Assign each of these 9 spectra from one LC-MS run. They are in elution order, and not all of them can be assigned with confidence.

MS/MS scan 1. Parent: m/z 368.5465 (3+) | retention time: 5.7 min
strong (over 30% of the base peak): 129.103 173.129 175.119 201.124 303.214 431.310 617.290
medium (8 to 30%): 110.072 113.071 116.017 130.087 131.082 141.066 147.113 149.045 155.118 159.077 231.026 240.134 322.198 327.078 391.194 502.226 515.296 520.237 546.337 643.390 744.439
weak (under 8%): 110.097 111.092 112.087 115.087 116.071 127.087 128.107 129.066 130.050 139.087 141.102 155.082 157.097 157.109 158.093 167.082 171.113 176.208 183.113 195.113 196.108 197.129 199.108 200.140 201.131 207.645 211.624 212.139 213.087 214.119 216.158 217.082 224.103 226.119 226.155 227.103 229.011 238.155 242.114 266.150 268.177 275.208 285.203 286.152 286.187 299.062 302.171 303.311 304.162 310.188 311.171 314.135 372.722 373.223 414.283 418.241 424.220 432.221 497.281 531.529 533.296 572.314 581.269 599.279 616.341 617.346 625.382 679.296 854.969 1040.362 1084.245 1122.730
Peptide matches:
#1 GTTVTPDKRK isolated at M+1 | 99%
Matched intensity: 40% | Backbone bonds with an ion: 7 of 9 | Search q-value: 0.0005
Labelled peaks:
112.087  R-NH3 immonium
129.103  y1-H2O
130.087  y1-NH3
131.082  a2
141.066  b2-H2O
147.113  y1
159.077  b2
207.645  y3-NH3++
216.158  y3++
242.114  b3-H2O
285.203  y2-H2O
286.187  y2-NH3
302.171  int(TTV)
303.214  y2
314.135  int(TPD)
322.198  y5++
372.722  y6++
373.223  y6++ isotope
414.283  y3-NH3
431.310  y3
497.281  int(PDKR)
546.337  y4
625.382  y5-H2O
643.390  y5
744.439  y6

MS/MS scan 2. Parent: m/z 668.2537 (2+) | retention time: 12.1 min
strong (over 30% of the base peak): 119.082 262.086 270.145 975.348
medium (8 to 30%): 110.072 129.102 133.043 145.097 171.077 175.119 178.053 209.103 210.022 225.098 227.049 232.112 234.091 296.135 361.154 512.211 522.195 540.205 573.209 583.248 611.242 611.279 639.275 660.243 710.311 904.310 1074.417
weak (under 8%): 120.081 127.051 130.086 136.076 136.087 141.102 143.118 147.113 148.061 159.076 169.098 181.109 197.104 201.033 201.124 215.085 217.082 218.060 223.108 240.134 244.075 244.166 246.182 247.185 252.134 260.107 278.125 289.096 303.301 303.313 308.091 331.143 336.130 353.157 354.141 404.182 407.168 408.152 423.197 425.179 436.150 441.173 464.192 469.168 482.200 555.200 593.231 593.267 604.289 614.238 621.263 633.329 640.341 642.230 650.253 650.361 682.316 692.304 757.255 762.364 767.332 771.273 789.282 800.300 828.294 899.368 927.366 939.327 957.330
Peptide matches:
#1 TC(+57.02)VADESHAGC(+57.02)E | 99%
Matched intensity: 37% | Backbone bonds with an ion: 9 of 11 | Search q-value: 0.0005 | Protein: Albumin (ALB, P02769)
Labelled peaks:
110.072  H immonium
133.043  C(cam) immonium
148.061  y1
234.091  a2
244.075  b2-H2O
262.086  b2
278.125  int(SHA-H2O)
289.096  int(AGC(+57.02))
296.135  int(SHA)
308.091  y2
331.143  int(C(+57.02)VA)
336.130  int(ESH-H2O)
353.157  int(SHAG)
354.141  int(ESH)
361.154  b3
425.179  int(ESHA)
436.150  y4
469.168  int(DESH)
555.200  y5-H2O
573.209  y5
642.230  y6-H2O
660.243  y6
771.273  y7-H2O
789.282  y7
904.310  y8
957.330  y9-H2O
975.348  y9
1074.417  y10

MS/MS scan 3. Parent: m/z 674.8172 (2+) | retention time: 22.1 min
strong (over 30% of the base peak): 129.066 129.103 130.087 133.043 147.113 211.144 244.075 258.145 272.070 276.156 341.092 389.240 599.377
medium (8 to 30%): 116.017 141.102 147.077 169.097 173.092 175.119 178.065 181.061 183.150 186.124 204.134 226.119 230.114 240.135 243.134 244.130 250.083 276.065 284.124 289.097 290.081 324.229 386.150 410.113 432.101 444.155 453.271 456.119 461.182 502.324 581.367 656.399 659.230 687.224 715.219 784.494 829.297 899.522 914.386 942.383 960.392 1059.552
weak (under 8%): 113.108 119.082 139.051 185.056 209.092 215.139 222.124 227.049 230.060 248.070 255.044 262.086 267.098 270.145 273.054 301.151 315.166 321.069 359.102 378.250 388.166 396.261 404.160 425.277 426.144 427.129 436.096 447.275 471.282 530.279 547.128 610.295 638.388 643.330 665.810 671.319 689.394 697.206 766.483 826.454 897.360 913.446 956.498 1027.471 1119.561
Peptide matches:
#1 EC(+57.02)C(+57.02)DK(+57.02)PLLEK | 75%
Labelled peaks:
129.103  y1-H2O
130.087  y1-NH3
133.043  C(cam) immonium
147.113  y1
258.145  y2-H2O
262.086  a2
272.070  b2-H2O
276.156  y2
290.081  b2
324.229  int(PLL)
389.240  y3
396.261  int(K(+57.02)PL)
432.101  b3-H2O
436.096  int(C(+57.02)C(+57.02)D)
453.271  int(PLLE)
461.182  int(C(+57.02)DK(+57.02))
502.324  y4
530.279  y8++
547.128  b4-H2O
581.367  y5-H2O
599.377  y5
610.295  y9++
665.810  prec-H2O++
766.483  y6-H2O
784.494  y6
829.297  b6-H2O
899.522  y7
942.383  b7-H2O
960.392  b7
1059.552  y8

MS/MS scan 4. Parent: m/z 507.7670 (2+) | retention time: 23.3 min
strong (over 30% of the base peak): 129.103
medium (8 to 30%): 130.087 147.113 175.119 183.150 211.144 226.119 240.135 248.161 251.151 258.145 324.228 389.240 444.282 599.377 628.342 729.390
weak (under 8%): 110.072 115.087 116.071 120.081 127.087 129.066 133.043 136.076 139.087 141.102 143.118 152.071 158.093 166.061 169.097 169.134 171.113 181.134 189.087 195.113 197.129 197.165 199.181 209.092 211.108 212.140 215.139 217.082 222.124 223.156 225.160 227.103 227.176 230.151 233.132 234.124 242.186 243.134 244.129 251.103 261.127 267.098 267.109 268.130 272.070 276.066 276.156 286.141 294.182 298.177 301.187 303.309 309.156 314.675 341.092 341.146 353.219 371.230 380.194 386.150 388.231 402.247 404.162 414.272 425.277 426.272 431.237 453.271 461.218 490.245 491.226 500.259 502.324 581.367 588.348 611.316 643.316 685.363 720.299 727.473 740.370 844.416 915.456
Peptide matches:
#1 VADTPENLR | 90%
Matched intensity: 15% | Backbone bonds with an ion: 6 of 8 | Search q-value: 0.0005
Labelled peaks:
143.118  a2
158.093  y1-NH3
171.113  b2
175.119  y1
258.145  a3
268.130  b3-H2O
286.141  b3
314.675  y5++
402.247  y3
611.316  y5-NH3
628.342  y5
729.390  y6
844.416  y7
915.456  y8

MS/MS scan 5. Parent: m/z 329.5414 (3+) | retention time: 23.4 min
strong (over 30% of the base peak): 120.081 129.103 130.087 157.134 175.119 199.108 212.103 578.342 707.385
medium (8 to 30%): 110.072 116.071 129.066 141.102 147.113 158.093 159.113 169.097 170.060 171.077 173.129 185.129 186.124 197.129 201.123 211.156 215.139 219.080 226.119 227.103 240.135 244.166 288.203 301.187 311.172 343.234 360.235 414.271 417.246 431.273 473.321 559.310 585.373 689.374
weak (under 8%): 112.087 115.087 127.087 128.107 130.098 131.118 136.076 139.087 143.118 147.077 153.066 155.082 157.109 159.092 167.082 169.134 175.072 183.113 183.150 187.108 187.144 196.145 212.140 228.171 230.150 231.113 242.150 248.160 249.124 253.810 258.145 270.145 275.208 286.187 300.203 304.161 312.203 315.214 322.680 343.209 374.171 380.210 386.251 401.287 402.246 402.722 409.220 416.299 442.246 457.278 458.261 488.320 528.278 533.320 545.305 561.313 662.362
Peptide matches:
#1 ISSLPNVKK isolated at M+1 | 80%
Labelled peaks:
129.103  y1-H2O
130.087  y1-NH3
147.113  y1
173.129  a2
183.113  b2-H2O
201.123  b2
270.145  b3-H2O
275.208  y2
488.320  y4
585.373  y5

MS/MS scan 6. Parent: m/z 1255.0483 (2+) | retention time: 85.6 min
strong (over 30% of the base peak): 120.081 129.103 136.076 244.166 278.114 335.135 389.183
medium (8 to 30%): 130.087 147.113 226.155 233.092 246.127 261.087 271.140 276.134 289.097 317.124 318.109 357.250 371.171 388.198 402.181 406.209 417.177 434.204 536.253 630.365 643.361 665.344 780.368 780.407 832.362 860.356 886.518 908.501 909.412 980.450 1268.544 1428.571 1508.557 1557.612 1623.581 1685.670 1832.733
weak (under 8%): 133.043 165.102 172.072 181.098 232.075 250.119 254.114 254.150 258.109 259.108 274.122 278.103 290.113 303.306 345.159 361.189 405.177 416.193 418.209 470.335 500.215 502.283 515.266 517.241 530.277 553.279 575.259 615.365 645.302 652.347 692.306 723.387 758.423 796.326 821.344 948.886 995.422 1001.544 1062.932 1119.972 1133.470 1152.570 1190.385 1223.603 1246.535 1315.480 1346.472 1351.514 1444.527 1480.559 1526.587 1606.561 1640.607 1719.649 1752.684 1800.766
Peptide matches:
#1 YNGVFQEC(+57.02)C(+57.02)QAEDKGAC(+57.02)LLPK, carrying a sodium ion in place of a proton (+21.982 Da) at an undetermined site | 90%
Protein: Albumin (ALB, P02769)
Labelled peaks:
120.081  F immonium
129.103  y1-H2O
130.087  y1-NH3
133.043  C(cam) immonium
136.076  Y immonium
147.113  y1
172.072  int(NG)
226.155  y2-H2O
232.075  int(AC(+57.02))
244.166  y2
246.127  int(C(+57.02)L-CO)
250.119  a2
258.109  int(QE)
261.087  b2-NH3
271.140  int(NGV)
274.122  int(C(+57.02)L)
276.134  int(FQ)
278.114  b2
289.097  int(C(+57.02)Q)
317.124  b3-H2O
318.109  b3-NH3
335.135  b3
345.159  int(AC(+57.02)L)
357.250  y3
402.181  int(GAC(+57.02)L)
405.177  int(FQE)
406.209  a4
416.193  b4-H2O
417.177  b4-NH3
418.209  int(NGVF)
434.204  b4
470.335  y4
630.365  y5
692.306  b6-NH3
758.423  y7
821.344  b7-NH3
886.518  y8
1001.544  y9
1133.470  b19++
1152.570  y10
1223.603  y11
1246.535  prec-NH3++
1480.559  a12
1508.557  b12
1606.561  b13-NH3
1623.581  b13
1800.766  y15

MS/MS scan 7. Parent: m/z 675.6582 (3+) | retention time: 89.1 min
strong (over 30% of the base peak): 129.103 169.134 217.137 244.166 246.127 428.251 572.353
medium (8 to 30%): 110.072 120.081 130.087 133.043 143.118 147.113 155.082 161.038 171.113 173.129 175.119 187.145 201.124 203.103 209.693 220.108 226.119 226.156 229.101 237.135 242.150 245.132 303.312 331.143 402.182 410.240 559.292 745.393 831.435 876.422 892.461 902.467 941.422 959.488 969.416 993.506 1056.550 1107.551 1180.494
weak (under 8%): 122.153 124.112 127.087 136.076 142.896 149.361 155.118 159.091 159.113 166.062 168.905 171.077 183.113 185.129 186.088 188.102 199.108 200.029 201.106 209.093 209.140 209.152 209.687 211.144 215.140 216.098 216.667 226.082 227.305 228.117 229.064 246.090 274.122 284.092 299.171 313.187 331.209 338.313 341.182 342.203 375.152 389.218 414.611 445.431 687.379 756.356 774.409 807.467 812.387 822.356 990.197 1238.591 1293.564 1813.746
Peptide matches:
#1 C(+57.02)IGAIAMTEPGAGSDLQGVR and a sodium ion in place of a proton (+21.982 Da), position not fixed by the fragments | 90%
Protein: Long-chain specific acyl-CoA dehydrogenase, mitochondrial (Acadl, P51174)
Labelled peaks:
133.043  a1
175.119  y1
186.088  int(GAG)
216.098  int(AGS)
226.119  int(PGA)
242.150  int(IGA)
246.127  a2
274.122  b2
299.171  int(LQG)
313.187  int(GAIA)
331.143  b3
331.209  y3
402.182  b4
572.353  y5
687.379  y6
774.409  y7
812.387  y16++
831.435  y8
876.422  y18++
902.467  y9
941.422  a9
959.488  y10
969.416  b9
1056.550  y11

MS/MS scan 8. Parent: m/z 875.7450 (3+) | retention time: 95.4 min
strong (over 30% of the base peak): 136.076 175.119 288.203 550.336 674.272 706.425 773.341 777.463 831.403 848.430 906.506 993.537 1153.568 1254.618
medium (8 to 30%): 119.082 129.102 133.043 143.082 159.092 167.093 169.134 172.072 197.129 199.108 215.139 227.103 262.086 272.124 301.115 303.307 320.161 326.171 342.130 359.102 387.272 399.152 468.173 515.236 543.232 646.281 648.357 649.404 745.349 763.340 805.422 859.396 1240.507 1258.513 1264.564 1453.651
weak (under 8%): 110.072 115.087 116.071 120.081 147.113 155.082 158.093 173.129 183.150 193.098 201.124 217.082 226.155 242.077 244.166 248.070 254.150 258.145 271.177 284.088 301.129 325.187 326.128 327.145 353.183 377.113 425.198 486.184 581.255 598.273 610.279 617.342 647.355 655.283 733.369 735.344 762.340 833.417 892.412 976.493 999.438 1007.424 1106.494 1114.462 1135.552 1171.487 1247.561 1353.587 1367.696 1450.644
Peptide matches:
#1 YNAH(+57.02)MVPEDGSLTC(+57.02)SEAGVYVLR | 40%
#2 (+57.02)-YNAHMVPEDGSLTC(+57.02)SEAGVYVLR | 30%
Labelled peaks for the leading candidate:
110.072  H immonium
133.043  C(cam) immonium
136.076  Y immonium
158.093  y1-NH3
169.134  int(VP-CO)
173.129  int(SL-CO)
175.119  y1
197.129  int(VP)
199.108  int(PE-CO)
201.124  int(SL)
215.139  int(LT)
217.082  int(SE)
227.103  int(PE)
248.070  int(C(+57.02)S)
258.145  int(GSL)
262.086  int(TC(+57.02))
271.177  y2-NH3
288.203  y2
320.161  int(GVY)
326.128  int(H(+57.02)M)
326.171  int(VPE)
342.130  int(PED)
359.102  int(C(+57.02)SE-H2O)
377.113  int(C(+57.02)SE)
387.272  y3
399.152  int(PEDG)
425.198  int(H(+57.02)MV)
486.184  int(PEDGS)
515.236  a4
543.232  b4
550.336  y4
646.281  a5
649.404  y5
674.272  b5
706.425  y6
745.349  a6
773.341  b6
777.463  y7
906.506  y8
993.537  y9
999.438  b8
1114.462  b9
1135.552  y10-H2O
1153.568  y10
1171.487  b10
1240.507  b11-H2O
1254.618  y11
1258.513  b11
1353.587  b12-H2O
1367.696  y12

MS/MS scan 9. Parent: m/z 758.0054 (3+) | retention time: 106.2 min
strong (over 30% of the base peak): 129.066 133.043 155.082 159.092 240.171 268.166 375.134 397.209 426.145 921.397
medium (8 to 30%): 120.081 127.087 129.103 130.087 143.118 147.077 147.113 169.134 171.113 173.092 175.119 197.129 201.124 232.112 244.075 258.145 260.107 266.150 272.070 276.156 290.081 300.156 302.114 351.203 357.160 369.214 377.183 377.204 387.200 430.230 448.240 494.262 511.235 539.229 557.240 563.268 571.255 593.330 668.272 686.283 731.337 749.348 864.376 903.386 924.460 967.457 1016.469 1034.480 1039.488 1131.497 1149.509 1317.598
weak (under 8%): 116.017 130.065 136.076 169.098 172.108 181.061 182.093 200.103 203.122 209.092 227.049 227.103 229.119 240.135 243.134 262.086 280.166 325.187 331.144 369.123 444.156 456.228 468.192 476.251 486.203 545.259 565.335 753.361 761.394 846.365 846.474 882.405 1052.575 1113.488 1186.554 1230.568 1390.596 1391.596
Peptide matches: not identified

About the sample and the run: Source species: Mus musculus. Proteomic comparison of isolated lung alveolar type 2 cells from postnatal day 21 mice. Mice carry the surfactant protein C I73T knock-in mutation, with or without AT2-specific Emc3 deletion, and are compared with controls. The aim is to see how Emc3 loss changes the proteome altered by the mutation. Sample details: strain: C57BL/6J; material: isolated lung alveolar type 2 cells; genotype: wild type (WT/CreERT). Proteins were digested with trypsin. Tandem mass spectra were obtained on Q Exactive HF by means of HCD fragmentation.